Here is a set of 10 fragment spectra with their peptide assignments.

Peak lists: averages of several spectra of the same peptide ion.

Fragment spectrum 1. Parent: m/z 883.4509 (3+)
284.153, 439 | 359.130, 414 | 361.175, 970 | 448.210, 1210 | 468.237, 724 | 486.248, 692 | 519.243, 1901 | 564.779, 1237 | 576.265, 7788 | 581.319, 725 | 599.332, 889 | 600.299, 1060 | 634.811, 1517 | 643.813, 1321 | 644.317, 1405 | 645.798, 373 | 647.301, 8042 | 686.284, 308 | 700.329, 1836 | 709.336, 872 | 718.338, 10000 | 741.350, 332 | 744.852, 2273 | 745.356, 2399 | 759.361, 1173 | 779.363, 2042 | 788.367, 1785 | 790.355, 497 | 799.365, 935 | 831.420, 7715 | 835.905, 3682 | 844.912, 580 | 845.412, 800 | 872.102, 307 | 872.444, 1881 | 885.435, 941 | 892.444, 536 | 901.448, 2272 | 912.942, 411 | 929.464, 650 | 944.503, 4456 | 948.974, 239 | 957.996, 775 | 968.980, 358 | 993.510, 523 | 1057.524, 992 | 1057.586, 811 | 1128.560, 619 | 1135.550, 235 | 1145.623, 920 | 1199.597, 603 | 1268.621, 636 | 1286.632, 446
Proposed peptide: SPVTTLC(+57.02)IGQAASM(+15.99)ASLLLAAGASGER
Confidence in the match: confident, 99%
Modified residues: carbamidomethylation on C7 and oxidation on M14; Molecular formula: C110H190N32O39S2; Bond coverage: 19 of 26; Order not shown by the fragments: S1-V3, M14-S16, G25-R27
Fragment ions: y3 at 361.175, y4 at 448.210, y5 at 519.243, y6 at 576.265, y7 at 647.301, y8 at 718.338, y9 at 831.420, y10 at 944.503, y11 at 1057.586, b3 at 284.153, b5 at 486.248, b6 at 599.332, b7 at 759.361, b8 at 872.444, b9 at 929.464, b10 at 1057.524, b11 at 1128.560, b12 at 1199.597, b13 at 1286.632, y8-H2O at 700.329, b5-H2O at 468.237, b6-H2O at 581.319, b7-H2O at 741.350, b13-H2O at 1268.621

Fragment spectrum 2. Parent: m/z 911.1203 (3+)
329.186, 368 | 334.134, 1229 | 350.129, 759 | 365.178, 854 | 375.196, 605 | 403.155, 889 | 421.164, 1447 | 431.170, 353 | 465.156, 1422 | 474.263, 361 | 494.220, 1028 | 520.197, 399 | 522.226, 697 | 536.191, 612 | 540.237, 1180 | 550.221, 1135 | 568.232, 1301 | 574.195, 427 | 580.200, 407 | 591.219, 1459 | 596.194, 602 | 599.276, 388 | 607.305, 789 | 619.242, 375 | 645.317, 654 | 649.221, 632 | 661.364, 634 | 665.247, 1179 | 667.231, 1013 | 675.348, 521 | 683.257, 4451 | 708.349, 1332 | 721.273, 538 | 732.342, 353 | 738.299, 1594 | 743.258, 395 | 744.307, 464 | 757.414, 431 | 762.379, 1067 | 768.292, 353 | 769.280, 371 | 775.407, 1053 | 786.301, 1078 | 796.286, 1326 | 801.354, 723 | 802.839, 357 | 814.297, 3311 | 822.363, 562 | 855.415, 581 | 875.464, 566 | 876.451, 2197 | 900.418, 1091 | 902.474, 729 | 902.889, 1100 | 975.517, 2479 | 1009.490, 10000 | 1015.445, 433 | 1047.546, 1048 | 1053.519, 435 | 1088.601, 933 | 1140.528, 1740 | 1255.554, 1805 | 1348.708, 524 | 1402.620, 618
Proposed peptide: QAMMEPLVDTVDANQIVTNC(+57.02)QLLK
Confidence in the match: probable, 90%
Modified residues: carbamidomethylation on C20; Molecular formula: C115H195N31O39S3; Bond coverage: 9 of 23; Order not shown by the fragments: Q1-E5, P6-L7, T10-Q15, C20-K24
Fragment ions: y5 at 661.364, y6 at 775.407, y7 at 876.451, y8 at 975.517, y9 at 1088.601, b5 at 591.219, b7 at 801.354, b8 at 900.418, b9 at 1015.445, b5-NH3 at 574.195

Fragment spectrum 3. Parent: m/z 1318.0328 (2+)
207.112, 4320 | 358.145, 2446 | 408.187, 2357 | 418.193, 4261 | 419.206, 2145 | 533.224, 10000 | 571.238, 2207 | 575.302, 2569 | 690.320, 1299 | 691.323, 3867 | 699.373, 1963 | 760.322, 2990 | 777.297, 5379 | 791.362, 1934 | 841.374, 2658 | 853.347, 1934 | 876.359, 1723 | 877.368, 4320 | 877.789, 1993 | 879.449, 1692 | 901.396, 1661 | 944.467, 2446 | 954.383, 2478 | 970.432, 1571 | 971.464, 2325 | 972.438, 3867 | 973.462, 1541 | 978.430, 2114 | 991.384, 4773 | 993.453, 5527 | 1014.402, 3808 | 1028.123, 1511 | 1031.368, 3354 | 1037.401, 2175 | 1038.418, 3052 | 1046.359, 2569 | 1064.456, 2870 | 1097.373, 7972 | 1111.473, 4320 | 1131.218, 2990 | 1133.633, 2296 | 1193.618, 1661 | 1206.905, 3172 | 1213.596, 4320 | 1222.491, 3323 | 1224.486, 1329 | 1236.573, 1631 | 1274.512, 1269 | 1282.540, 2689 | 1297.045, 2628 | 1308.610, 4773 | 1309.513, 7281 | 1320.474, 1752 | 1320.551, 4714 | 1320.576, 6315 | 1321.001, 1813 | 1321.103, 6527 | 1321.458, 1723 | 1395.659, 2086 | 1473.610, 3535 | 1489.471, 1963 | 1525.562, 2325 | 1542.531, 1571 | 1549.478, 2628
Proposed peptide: SLSSSLDEGSFGDMSSGDVDEDNER
Confidence in the match: probable, 90%
Modified residues: none; Molecular formula: C103H159N29O50S; Bond coverage: 11 of 24; Order not shown by the fragments: L2-L6, E8-F11, G12-D13, S15-G17, D20-E21, N23-R25
Fragment ions: y3 at 418.193, y4 at 533.224, y6 at 777.297, y7 at 876.359, y8 at 991.384, y11 at 1222.491, y14 at 1525.562, y24++ at 1274.512, b6 at 575.302, b7 at 690.320, b13 at 1282.540, y9-NH3 at 1031.368, prec-NH3++ at 1309.513

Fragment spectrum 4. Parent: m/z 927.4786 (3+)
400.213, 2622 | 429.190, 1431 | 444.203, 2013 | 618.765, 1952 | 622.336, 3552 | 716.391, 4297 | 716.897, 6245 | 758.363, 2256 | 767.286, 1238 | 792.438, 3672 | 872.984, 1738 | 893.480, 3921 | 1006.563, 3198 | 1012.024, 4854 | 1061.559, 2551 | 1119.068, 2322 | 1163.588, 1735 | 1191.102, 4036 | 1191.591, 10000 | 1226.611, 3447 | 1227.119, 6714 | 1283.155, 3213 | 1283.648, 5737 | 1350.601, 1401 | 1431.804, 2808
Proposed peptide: SQLAGSDVYDEALPSAGIITGIGPVHGR
Confidence in the match: probable, 90%
Modified residues: none; Molecular formula: C121H194N34O41; Bond coverage: 12 of 27; Order not shown by the fragments: S1-Q2, G5-S6, Y9-D10, E11-L13, P14-I18, G21-I22, G23-R28
Fragment ions: y6 at 622.336, y8 at 792.438, y9 at 893.480, y10 at 1006.563, y15 at 1431.804, y15++ at 716.391, y18++ at 872.984, y20++ at 1012.024, y21++ at 1061.559, y22++ at 1119.068, y24++ at 1191.102, y25++ at 1226.611, y26++ at 1283.155, b4 at 400.213, b8 at 758.363, internal-DEAL at 429.190, y15++ iso1 at 716.897, y24++ iso1 at 1191.591, y25++ iso1 at 1227.119, y26++ iso1 at 1283.648

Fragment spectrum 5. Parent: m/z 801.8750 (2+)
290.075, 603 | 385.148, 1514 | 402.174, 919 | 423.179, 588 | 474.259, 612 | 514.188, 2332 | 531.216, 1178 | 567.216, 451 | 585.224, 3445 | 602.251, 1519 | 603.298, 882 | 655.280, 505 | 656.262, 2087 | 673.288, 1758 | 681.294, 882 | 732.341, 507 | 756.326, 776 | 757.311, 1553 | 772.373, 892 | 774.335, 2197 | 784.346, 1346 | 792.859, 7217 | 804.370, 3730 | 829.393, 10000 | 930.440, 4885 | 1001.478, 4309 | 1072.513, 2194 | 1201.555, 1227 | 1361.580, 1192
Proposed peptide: QLC(+57.02)EAATPEEGLER
Confidence in the match: confident, 99%
Modified residues: carbamidomethylation on C3; Molecular formula: C65H107N19O26S; Bond coverage: 9 of 13; Order not shown by the fragments: Q1-L2, G11-R14
Fragment ions: y4 at 474.259, y5 at 603.298, y6 at 732.341, y7 at 829.393, y8 at 930.440, y9 at 1001.478, y10 at 1072.513, y11 at 1201.555, y12 at 1361.580, y12++ at 681.294, b3 at 402.174, b4 at 531.216, b5 at 602.251, b6 at 673.288, b7 at 774.335, b3-NH3 at 385.148, b4-NH3 at 514.188, b5-NH3 at 585.224, b6-H2O at 655.280, b6-NH3 at 656.262, b7-H2O at 756.326, b7-NH3 at 757.311, prec-H2O++ at 792.859, internal-C(+57.02)E at 290.075

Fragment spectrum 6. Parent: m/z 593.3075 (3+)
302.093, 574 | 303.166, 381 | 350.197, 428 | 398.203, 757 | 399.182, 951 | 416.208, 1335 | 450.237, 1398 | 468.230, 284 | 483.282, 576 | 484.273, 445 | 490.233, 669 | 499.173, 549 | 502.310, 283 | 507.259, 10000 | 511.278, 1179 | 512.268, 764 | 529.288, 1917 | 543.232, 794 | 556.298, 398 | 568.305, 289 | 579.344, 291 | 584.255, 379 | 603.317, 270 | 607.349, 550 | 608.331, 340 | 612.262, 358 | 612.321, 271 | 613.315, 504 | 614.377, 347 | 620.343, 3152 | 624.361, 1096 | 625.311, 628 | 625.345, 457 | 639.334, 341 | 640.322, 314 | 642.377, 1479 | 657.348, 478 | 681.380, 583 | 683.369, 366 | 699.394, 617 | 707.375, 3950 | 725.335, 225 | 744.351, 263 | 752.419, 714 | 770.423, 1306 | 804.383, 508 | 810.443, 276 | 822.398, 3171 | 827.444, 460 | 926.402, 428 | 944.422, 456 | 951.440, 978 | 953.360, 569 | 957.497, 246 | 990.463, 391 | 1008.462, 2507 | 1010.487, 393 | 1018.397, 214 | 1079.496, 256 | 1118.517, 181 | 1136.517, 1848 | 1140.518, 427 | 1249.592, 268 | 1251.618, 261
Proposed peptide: TISNILGAGEDSLGFQR
Confidence in the match: confident, 99%
Modified residues: none; Molecular formula: C76H124N22O27; Bond coverage: 11 of 16; Order not shown by the fragments: T1-N4, F15-R17
Fragment ions: y3 at 450.237, y4 at 507.259, y5 at 620.343, y6 at 707.375, y7 at 822.398, y8 at 951.440, y9 at 1008.462, y10 at 1079.496, y11 at 1136.517, y12 at 1249.592, y12++ at 625.311, b4 at 416.208, b5 at 529.288, b6 at 642.377, b7 at 699.394, b8 at 770.423, b9 at 827.444, y4-NH3 at 490.233, y5-NH3 at 603.317, y7-H2O at 804.383, y9-H2O at 990.463, y11-H2O at 1118.517, b4-H2O at 398.203, b4-NH3 at 399.182, b5-H2O at 511.278, b5-NH3 at 512.268, b6-H2O at 624.361, b6-NH3 at 625.345, b7-H2O at 681.380, b8-H2O at 752.419, a6 at 614.377, internal-GED at 302.093

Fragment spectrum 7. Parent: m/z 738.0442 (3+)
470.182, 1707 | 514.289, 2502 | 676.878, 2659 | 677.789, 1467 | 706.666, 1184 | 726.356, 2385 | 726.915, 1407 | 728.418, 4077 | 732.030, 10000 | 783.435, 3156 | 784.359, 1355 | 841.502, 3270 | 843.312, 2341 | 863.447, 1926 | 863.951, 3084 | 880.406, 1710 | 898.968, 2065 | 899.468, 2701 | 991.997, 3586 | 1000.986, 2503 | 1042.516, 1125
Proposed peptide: QTGEAC(+57.02)NVFQHVLTLGVKPN
Confidence in the match: probable, 90%
Modified residues: carbamidomethylation on C6; Molecular formula: C96H154N28O30S; Bond coverage: 9 of 19; Order not shown by the fragments: T2-E4, N7-V8, F9-V12, T14-L15, G16-K18, P19-N20
Fragment ions: y5 at 514.289, y7 at 728.418, y8 at 841.502, y12++ at 676.878, y14++ at 783.435, y15++ at 863.447, y16++ at 898.968, y19++ at 1042.516, b18++ at 991.997, b5-NH3 at 470.182, b8-NH3 at 843.312, b12-NH3++ at 677.789, b14-H2O++ at 784.359, prec-H2O+++ at 732.030, y15++ iso1 at 863.951, y16++ iso1 at 899.468

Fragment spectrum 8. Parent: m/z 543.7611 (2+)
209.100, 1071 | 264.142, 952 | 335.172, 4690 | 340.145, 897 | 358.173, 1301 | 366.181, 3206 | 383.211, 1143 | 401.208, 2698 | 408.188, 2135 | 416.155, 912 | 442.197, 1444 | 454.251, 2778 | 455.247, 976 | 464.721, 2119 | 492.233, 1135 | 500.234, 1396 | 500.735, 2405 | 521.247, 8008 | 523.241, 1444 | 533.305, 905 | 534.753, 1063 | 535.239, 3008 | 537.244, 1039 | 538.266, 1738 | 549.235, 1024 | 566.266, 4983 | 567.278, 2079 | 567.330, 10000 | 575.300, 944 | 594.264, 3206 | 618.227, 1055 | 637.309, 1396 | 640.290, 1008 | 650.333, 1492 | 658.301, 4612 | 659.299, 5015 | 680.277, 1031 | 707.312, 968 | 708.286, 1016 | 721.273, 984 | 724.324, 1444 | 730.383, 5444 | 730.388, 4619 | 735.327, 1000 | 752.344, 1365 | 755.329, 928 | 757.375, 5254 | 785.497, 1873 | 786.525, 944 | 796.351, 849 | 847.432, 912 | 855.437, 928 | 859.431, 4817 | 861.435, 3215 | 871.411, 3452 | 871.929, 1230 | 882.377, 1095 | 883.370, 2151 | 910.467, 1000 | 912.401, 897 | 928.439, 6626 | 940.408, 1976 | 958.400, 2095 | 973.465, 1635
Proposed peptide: SAGNVHWMGK
Confidence in the match: confident, 99%
Modified residues: none; Molecular formula: C47H71N15O13S; Bond coverage: 9 of 9; Order not shown by the fragments: none
Fragment ions: y3 at 335.172, y4 at 521.247, y5 at 658.301, y6 at 757.375, y7 at 871.411, y8 at 928.439, y8++ at 464.721, y9++ at 500.234, b6 at 566.266, b7 at 752.344, b8 at 883.370, b8++ at 442.197, b9 at 940.408, b6-NH3 at 549.235, b7-NH3 at 735.327, a6 at 538.266, a9 at 912.401, prec-H2O++ at 534.753, prec-NH3++ at 535.239, internal-NVHW at 537.244, b6 iso1 at 567.278

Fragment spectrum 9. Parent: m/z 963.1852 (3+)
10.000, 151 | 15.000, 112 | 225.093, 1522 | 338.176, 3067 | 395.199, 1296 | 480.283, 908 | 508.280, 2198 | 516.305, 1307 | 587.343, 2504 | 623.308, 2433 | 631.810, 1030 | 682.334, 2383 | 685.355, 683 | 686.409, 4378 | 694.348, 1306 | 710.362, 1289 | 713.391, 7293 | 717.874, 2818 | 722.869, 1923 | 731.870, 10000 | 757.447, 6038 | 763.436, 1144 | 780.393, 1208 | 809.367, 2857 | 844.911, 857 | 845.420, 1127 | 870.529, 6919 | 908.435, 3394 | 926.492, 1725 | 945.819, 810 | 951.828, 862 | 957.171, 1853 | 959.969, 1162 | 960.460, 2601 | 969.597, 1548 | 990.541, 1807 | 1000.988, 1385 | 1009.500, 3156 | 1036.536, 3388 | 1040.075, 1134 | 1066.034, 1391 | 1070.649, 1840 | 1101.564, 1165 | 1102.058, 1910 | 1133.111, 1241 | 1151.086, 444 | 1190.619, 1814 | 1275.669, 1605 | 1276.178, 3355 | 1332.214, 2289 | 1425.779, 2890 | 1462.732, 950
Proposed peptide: SHLGLDADVKPETVPEETVLAVAEVLR
Confidence in the match: confident, 99%
Modified residues: none; Molecular formula: C127H211N33O43; Bond coverage: 21 of 26; Order not shown by the fragments: S1-H2, P11-E12, E24-R27
Fragment ions: y4 at 516.305, y5 at 587.343, y6 at 686.409, y7 at 757.447, y8 at 870.529, y9 at 969.597, y10 at 1070.649, y13 at 1425.779, y13++ at 713.391, y17++ at 926.492, y18++ at 990.541, y19++ at 1040.075, y21++ at 1133.111, y22++ at 1190.619, y24++ at 1275.669, y25++ at 1332.214, b2 at 225.093, b3 at 338.176, b4 at 395.199, b5 at 508.280, b6 at 623.308, b7 at 694.348, b8 at 809.367, b9 at 908.435, b10 at 1036.536, b12++ at 631.810, b13++ at 682.334, b14 at 1462.732, b14++ at 731.870, b15++ at 780.393, b16++ at 844.911, b18++ at 959.969, b19++ at 1009.500, b20++ at 1066.034, b21++ at 1101.564, b22++ at 1151.086, b14-H2O++ at 722.869, b19-NH3++ at 1000.988, a5 at 480.283, prec-H2O+++ at 957.171, b16++ iso1 at 845.420, b18++ iso1 at 960.460, b21++ iso1 at 1102.058, y24++ iso1 at 1276.178

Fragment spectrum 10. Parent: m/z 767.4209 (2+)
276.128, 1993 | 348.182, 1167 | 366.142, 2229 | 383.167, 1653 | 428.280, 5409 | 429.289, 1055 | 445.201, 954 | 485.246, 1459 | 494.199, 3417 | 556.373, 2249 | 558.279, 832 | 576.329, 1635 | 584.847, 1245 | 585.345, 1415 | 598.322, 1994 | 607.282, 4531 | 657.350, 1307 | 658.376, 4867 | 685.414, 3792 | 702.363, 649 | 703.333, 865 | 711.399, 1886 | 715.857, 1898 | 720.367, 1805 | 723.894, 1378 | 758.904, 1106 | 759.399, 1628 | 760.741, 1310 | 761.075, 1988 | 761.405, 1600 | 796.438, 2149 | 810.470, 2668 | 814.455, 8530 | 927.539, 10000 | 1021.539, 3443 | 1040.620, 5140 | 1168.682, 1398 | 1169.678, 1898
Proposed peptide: SMFQLLEEKPAIK
Confidence in the match: confident, 99%
Modified residues: none; Molecular formula: C70H116N16O20S; Bond coverage: 9 of 12; Order not shown by the fragments: P10-K13
Fragment ions: y4 at 428.280, y5 at 556.373, y6 at 685.414, y7 at 814.455, y8 at 927.539, y9 at 1040.620, y10 at 1168.682, y10++ at 584.847, y11++ at 658.376, y12++ at 723.894, b3 at 366.142, b4 at 494.199, b5 at 607.282, b6 at 720.367, y7-H2O at 796.438, y10-NH3++ at 576.329, b6-NH3 at 703.333, prec-NH3++ at 758.904, internal-FQ at 276.128, internal-LLEE at 485.246, y4 iso1 at 429.289, y10++ iso1 at 585.345, prec-NH3++ iso1 at 759.399, y10 iso1 at 1169.678

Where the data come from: This sample is of Zea mays origin. The fragments were produced by CID.